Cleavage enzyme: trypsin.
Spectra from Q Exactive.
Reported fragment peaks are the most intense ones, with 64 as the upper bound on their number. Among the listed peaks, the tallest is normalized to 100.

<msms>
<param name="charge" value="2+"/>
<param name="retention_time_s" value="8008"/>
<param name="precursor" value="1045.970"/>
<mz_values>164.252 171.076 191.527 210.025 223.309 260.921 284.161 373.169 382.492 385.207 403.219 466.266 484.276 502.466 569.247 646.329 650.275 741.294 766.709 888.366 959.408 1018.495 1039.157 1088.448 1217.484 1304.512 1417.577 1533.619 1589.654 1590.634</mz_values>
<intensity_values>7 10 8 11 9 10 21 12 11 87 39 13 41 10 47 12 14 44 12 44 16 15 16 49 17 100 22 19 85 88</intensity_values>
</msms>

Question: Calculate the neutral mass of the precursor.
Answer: The value is 2089.925 Da, the product of (m/z − 1.00728) and 2.

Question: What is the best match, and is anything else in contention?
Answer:
1. STLTVGDISEEAFGDYAC(+57.02)R | 99%

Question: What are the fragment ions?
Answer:
y4 569.247
y6 741.294
y7 888.366
y8 959.408
y9 1088.448
y10 1217.484
y11 1304.512
y12 1417.577
y14 1589.654
b4 403.219
b2-H2O 171.076
b3-H2O 284.161
b4-H2O 385.207
b5-H2O 484.276
int TVGD 373.169